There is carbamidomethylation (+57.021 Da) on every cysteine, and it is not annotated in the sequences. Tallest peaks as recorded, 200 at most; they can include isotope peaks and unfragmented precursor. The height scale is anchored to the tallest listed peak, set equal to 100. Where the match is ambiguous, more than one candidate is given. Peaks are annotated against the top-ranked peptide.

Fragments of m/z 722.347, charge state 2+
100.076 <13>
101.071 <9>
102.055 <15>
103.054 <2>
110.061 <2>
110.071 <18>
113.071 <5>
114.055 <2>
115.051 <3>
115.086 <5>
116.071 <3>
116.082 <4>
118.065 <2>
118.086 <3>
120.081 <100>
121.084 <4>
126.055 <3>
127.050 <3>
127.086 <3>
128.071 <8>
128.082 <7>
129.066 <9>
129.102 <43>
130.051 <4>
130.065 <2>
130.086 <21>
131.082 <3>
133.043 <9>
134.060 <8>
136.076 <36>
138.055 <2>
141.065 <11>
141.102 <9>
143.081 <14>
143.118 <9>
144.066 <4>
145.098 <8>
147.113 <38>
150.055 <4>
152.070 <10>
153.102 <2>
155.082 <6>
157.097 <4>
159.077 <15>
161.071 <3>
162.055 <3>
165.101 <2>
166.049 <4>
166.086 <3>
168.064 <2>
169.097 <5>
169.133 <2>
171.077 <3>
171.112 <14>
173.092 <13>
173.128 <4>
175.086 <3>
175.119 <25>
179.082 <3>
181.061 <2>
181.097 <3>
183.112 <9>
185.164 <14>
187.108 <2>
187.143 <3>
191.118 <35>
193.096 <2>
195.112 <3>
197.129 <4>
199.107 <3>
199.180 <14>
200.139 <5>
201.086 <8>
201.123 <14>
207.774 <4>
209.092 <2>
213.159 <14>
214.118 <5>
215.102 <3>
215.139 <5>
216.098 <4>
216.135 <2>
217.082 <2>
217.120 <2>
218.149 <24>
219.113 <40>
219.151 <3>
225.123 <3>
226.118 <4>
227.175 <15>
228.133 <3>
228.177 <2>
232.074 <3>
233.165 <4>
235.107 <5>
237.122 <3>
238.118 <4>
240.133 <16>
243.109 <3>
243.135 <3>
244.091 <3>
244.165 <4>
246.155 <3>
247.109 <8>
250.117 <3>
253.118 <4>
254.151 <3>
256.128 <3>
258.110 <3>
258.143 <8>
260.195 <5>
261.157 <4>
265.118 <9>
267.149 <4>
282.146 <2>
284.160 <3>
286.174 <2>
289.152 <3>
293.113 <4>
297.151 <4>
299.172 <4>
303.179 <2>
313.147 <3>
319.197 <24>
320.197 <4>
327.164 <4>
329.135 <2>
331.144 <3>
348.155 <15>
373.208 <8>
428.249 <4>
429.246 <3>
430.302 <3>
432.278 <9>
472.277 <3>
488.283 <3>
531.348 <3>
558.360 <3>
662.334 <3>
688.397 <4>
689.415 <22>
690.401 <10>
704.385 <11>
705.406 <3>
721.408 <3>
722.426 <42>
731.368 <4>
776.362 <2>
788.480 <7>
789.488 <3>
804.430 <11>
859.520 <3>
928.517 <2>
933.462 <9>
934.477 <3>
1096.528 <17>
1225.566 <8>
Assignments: 120.081 imm(F); 129.102 y1-H2O; 219.113 b2; 147.113 y1; 136.076 imm(Y); 191.118 a2; 689.415 y6; 130.086 y1-NH3; 1096.528 y9; 348.155 b3; 102.055 imm(E); 804.430 y7; 101.071 imm(Q); 933.462 y8; 1225.566 y10; 260.195 y2; 121.084 imm(F) 13C; 299.172 internal QAV; 331.144 internal MQA; 558.360 y5; 430.302 y4
Rank 1: FAEYEDMQAVLK
ID confidence: 99%
Modifications: none | Calculated monoisotopic mass: 1442.6752 Da | Cleavages seen: 9 of 11 | Protein match: Bis(5'-nucleosyl)-tetraphosphatase [asymmetrical] (NUDT2, A0A674G7I2) | Residues: 127-138 | Species: Taeniopygia guttata | Measured neutral mass: 1442.679 Da | Residues the ladder does not order: F1-A2, A9-V10

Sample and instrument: The sample was prepared from Taeniopygia guttata. Sample details: run type: fraction series; extract: RIPA buffer protein extract, SDS-PAGE in-gel tryptic digest. Cleavage enzyme: trypsin. Measured on Q Exactive (HCD).